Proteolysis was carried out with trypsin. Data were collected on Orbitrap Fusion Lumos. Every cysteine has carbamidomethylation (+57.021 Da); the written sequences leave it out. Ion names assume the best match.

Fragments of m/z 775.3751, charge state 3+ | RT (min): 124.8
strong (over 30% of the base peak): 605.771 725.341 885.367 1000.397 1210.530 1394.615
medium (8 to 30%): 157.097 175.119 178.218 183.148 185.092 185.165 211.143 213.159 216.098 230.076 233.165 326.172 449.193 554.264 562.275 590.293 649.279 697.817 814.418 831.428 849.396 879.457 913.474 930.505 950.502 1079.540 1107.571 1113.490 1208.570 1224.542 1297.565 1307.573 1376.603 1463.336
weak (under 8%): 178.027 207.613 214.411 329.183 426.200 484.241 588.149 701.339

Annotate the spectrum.
175.119: y1 +R; 449.193: y3 +CN; 562.275: y4 +L; 725.341: y5 +Y; 885.367: y6 +C; 1000.397: y7 +D; 1113.490: y8 +I; 1210.530: y9 +P; 605.771: y9²⁺; 1297.565: y10 +S; 649.279: y10²⁺; 1394.615: y11 +P; 697.817: y11²⁺; 590.293: b5; 831.428: b8 +LGA; 930.505: b9 +V; 1376.603: y11-H2O; 814.418: b8-NH3; 913.474: b9-NH3; 233.165: a2; 157.097: internal-PS-CO; 183.148: internal-PI-CO; 185.092: internal-PS; 211.143: internal-PI; 326.172: internal-PID; 329.183: internal-SLGA

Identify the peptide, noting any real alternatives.
FLQNSLGAVPSPIDCYLCNR, probability 99%

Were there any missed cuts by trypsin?
No missed cleavages.

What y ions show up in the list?
y1, y3, y4, y5, y6, y7, y8, y9, y10 and y11.

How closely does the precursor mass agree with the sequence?
We calculate m/z 775.3769, so the error is -2.3 ppm.